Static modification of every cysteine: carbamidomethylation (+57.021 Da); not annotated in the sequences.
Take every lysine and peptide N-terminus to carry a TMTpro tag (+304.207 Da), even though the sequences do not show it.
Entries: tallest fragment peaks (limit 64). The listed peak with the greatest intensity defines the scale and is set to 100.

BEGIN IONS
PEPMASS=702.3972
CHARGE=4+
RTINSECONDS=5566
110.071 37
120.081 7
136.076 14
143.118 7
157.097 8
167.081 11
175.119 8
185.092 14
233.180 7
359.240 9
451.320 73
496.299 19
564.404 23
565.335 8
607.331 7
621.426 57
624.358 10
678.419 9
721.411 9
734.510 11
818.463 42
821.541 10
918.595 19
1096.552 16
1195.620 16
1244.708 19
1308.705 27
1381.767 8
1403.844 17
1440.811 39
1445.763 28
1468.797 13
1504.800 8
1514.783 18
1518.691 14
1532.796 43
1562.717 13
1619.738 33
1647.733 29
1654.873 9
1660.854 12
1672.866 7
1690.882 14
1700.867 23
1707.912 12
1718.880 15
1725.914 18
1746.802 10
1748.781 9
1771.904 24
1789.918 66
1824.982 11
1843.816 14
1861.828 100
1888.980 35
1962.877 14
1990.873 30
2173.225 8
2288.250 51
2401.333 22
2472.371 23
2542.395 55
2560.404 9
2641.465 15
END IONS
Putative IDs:
1) M(+15.99)LISSEDVLHSWAVPSLGLK: 99%
Modified residues: oxidation on M1
Precursor mass error: +0.0 ppm
Share of listed intensity explained: 50%
Bond coverage: 15 of 19
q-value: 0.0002
Residues the ladder does not order: M1-L2, S4-D7
Interpreted peaks: [(451.320, "y1 +K"), (564.404, "y2 +L"), (621.426, "y3 +G"), (734.510, "y4 +L"), (821.541, "y5 +S"), (918.595, "y6 +P"), (565.335, "b2 +M(+15.99)L"), (678.419, "b3 +I"), (1096.552, "b7"), (1195.620, "b8 +V"), (1308.705, "b9 +L"), (1445.763, "b10 +H"), (1532.796, "b11 +S"), (1718.880, "b12 +W"), (1789.918, "b13 +A"), (1888.980, "b14 +V"), (1244.708, "b9-CH4SO"), (1381.767, "b10-CH4SO"), (1468.797, "b11-CH4SO"), (1514.783, "b11-H2O"), (1654.873, "b12-CH4SO"), (1700.867, "b12-H2O"), (1725.914, "b13-CH4SO"), (1771.904, "b13-H2O"), (1824.982, "b14-CH4SO"), (1504.800, "a11"), (1690.882, "a12"), (157.097, "internal-PS-CO"), (167.081, "internal-PS-H2O"), (185.092, "internal-PS"), (110.071, "imm H")]

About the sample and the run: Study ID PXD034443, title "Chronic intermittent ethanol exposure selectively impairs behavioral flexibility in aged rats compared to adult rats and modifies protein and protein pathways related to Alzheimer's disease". The sample originates from Rattus norvegicus. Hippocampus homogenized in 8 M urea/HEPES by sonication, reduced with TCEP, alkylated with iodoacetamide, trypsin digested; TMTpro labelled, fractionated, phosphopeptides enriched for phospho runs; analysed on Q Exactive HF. Experimental condition: material: hippocampus; time: aged (70 weeks old at start); tmt mix: ethanol gavage and water gavage rats; fraction: 14. The proteins had been digested by trypsin. The experiment used Q Exactive HF as its mass spectrometer.